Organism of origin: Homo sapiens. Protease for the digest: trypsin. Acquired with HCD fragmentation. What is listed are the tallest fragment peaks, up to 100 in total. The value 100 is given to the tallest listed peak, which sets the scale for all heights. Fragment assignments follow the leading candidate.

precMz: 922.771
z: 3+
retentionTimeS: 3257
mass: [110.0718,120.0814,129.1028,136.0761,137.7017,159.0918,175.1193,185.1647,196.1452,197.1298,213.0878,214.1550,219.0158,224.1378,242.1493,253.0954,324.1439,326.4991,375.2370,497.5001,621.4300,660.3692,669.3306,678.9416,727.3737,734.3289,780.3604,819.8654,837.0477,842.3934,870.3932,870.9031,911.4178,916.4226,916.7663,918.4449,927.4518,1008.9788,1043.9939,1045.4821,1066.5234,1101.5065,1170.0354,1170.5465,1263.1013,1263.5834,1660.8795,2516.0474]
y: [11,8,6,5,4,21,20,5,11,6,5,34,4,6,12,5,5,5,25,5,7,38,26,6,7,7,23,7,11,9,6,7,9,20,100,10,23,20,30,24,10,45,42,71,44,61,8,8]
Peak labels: 175.1193 is y1 +R, 375.2370 is y3 +SI, 660.3692 is y6 +GLD, 1066.5234 is y9 +QYD, 669.3306 is y11^2 +RD, 819.8654 is y13^2 +WD, 870.3932 is y14^2 +T, 1043.9939 is y17^2 +AYL, 1101.5065 is y18^2 +D, 1170.0354 is y19^2 +H, 780.3604 is y19^3, 1263.1013 is y20^2 +W, 242.1493 is b2 +QI, 918.4449 is y15-17^2, 224.1378 is b2-18, 734.3289 is b6-17, 842.3934 is b13-17^2, 214.1550 is a2, 916.7663 is prec-18^3, 253.0954 is HD internal, 324.1439 is WH internal, 110.0718 is immonium H, 136.0761 is immonium Y, 159.0918 is immonium W, 1170.5465 is y19^2 13C
Putative peptide: QIWHDAYLTWDRDQYDGLDSIR (confidence 0.99)
Mods: none
Elemental formula: C124H176N34O39
Calculated monoisotopic mass: 2765.2834 Da
Share of listed intensity explained: 69%
Source protein: Neuronal acetylcholine receptor subunit alpha-9 (CHRNA9, Q9UGM1)
Observed mass: 2765.291 Da
Residues the ladder does not order: Q1-I2, A6-L8, W10-D11, R12-D13, Q14-D16, G17-D19, S20-I21